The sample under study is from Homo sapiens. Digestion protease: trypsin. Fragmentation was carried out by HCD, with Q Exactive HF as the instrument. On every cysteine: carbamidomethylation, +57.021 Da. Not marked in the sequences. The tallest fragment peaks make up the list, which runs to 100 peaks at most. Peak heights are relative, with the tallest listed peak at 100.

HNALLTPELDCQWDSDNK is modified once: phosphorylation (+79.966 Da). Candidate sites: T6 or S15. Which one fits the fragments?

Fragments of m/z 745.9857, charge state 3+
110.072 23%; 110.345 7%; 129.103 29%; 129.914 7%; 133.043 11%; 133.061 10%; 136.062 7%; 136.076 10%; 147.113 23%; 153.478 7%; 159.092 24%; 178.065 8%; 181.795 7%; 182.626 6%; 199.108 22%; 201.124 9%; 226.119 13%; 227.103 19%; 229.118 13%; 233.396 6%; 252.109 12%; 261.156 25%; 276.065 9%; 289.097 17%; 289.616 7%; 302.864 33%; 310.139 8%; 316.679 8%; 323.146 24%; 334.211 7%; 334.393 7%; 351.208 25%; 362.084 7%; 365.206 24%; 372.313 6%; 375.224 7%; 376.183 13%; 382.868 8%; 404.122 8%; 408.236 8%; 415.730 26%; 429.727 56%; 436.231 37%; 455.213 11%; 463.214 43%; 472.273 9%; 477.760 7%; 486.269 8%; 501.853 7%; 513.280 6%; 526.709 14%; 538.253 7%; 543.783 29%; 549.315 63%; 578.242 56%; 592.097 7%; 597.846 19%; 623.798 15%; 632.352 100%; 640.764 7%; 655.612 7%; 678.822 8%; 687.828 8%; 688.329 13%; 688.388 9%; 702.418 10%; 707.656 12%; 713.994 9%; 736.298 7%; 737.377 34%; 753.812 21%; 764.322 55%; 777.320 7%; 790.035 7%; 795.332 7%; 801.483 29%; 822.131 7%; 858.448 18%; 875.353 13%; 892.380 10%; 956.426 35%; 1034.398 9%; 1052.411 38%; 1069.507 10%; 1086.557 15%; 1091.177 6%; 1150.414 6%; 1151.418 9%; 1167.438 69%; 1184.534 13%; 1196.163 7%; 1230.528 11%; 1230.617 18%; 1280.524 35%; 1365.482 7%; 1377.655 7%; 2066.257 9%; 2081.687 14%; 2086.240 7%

The modification lies on T6, hence HNALLT(+79.97)PELDCQWDSDNK. Ion evidence (y5+ at 578.242, y6+ at 764.322 and y9+ at 1167.438) fits T6, not S15.

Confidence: 99%
Matched peaks:
y1+ +K	147.11
y2+ +N	261.16
y3+ +D	376.18
y4+ +S	463.21
y5+ +D	578.24
y6+ +W	764.32
y7+ +Q	892.38
y8+ +C	1052.41
y8++	526.71
y9+ +D	1167.44
y10+ +L	1280.52
y10++	640.76
y12++ +PE	753.81
b2+ +HN	252.11
b3+ +A	323.15
b4+ +L	436.23
b5+ +L	549.32
b8+ +T(+79.97)PE	956.43
b9+ +L	1069.51
b10+ +D	1184.53
y1-H2O+	129.10
y7-NH3+	875.35
y8-H2O+	1034.40
y9-NH3+	1150.41
y13-H3PO4++	795.33
b6-H3PO4+	632.35
b6-H3PO4++	316.68
b7-H3PO4++	365.21
b8-H3PO4+	858.45
b8-H3PO4++	429.73
b9-H3PO4++	486.27
b10-H3PO4+	1086.56
b10-H3PO4++	543.78
b11-H3PO4++	623.80
b12-H3PO4++	687.83
a4+	408.24
internal-PE-CO	199.11
internal-LD-CO	201.12
internal-PE	227.10
internal-LD	229.12
internal-DC	276.07
internal-CQ	289.10
internal-DCQ	404.12
internal-PELD	455.21
imm(H)	110.07
imm(C(cam))	133.04
imm(W)	159.09
b12-H3PO4++ isotope	688.33